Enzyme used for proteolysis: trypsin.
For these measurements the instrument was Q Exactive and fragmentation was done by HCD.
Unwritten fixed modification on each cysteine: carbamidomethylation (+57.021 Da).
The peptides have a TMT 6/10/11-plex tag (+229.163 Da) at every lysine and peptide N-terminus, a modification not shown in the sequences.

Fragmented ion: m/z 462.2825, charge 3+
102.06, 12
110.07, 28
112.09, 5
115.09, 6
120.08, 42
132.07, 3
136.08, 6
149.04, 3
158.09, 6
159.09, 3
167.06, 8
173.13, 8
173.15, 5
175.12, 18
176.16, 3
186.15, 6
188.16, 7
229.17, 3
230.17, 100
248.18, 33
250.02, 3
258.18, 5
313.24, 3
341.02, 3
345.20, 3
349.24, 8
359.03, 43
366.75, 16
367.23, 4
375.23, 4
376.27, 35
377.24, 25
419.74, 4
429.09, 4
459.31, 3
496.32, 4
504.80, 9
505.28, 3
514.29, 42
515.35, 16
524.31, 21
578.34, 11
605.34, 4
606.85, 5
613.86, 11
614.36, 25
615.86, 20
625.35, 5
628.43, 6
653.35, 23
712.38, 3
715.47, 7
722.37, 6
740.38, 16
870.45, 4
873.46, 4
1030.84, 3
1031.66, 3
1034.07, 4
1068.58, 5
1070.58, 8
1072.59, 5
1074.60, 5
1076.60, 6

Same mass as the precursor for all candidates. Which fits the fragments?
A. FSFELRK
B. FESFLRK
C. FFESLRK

FFESLRK, choice C.

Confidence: 95%
Fragment ions:
102.06 → imm. E
112.09 → imm. R-NH3
120.08 → imm. F
230.17 → cleaved tag
258.18 → y2-NH3 2+
349.24 → a1
366.75 → y4 2+
376.27 → y1
377.24 → b1
496.32 → a2
504.80 → y6 2+
505.28 → b6 2+
515.35 → y2-NH3
524.31 → b2
625.35 → a3
628.43 → y3-NH3
653.35 → b3
712.38 → a4
715.47 → y4-NH3
722.37 → b4-H2O
740.38 → b4